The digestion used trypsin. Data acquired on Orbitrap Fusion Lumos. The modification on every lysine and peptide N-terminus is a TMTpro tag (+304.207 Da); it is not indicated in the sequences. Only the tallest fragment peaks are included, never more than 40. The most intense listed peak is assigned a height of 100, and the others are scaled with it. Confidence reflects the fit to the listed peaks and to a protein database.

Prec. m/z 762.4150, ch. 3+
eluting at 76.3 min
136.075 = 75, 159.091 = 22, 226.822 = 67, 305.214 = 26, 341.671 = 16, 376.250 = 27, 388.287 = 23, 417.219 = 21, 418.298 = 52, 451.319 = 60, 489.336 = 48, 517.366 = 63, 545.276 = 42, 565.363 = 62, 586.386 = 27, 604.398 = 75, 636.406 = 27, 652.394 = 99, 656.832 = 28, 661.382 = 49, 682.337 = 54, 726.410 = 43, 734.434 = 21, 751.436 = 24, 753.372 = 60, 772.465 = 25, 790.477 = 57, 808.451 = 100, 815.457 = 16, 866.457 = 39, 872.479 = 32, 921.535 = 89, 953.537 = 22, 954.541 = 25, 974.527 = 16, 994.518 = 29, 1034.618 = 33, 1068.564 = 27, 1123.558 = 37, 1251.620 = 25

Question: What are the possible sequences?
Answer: ALFN[Deamidated]GLLQEQLAHQNQR
Estimated probability: 99%

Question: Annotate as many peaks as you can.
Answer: whole tag 305.214 | y5²⁺ 341.671 | b1 376.250 | y3 417.219 | b2 489.336 | y4 545.276 | b3 636.406 | y5 682.337 | b4 751.436 | y6 753.372 | b5 808.451 | y7 866.457 | b6 921.535 | y8 994.518 | b7 1034.618 | y9 1123.558 | y10 1251.620

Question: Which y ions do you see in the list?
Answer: y3, y4, y5, y6, y7, y8, y9 and y10.